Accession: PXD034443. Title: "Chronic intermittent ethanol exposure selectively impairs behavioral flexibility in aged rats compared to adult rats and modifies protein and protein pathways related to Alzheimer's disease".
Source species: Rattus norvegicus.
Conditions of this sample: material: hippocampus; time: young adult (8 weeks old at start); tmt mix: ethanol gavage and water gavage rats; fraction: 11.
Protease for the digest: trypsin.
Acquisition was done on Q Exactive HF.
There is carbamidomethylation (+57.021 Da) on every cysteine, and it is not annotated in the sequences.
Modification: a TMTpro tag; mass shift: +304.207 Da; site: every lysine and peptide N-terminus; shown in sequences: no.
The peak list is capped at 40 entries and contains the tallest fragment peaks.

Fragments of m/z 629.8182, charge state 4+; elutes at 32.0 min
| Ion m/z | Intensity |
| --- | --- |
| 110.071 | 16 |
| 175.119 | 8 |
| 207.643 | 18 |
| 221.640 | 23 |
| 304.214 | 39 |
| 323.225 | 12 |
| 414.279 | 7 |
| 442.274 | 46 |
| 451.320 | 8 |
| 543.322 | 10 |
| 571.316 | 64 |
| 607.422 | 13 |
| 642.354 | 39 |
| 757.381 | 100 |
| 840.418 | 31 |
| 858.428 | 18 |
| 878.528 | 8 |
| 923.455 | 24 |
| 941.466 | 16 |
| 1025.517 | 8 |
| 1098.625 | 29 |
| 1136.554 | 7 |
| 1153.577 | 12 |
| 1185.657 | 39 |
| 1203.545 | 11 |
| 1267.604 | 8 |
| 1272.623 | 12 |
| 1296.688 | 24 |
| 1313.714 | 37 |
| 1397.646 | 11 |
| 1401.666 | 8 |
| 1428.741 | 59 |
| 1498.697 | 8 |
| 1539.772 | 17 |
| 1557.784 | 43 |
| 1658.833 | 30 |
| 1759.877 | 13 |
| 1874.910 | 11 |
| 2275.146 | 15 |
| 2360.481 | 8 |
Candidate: HEADTTEDQSGATFDKR, very strong, 99%
Explained intensity: 81%; Cleavages seen: 12 of 16; Protein: Sodium/potassium-transporting ATPase subunit alpha-2 (Atp1a2, P06686); Taxon: Rattus norvegicus; Precursor neutral mass: 2515.244 Da; Specificity: one end was not made by the enzyme; Order taken from the database: G11-D15
Labelled peaks: 175.119 y1 | 607.422 y2 | 304.214 y2++ | 1098.625 y7 | 1185.657 y8 | 1313.714 y9 | 1428.741 y10 | 1557.784 y11 | 1658.833 y12 | 1759.877 y13 | 1874.910 y14 | 442.274 b1 | 221.640 b1++ | 571.316 b2 | 642.354 b3 | 757.381 b4 | 858.428 b5 | 1203.545 b8 | 1296.688 y9-NH3 | 1539.772 y11-H2O | 840.418 b5-H2O | 941.466 b6-H2O | 414.279 a1 | 543.322 a2 | 110.071 immonium H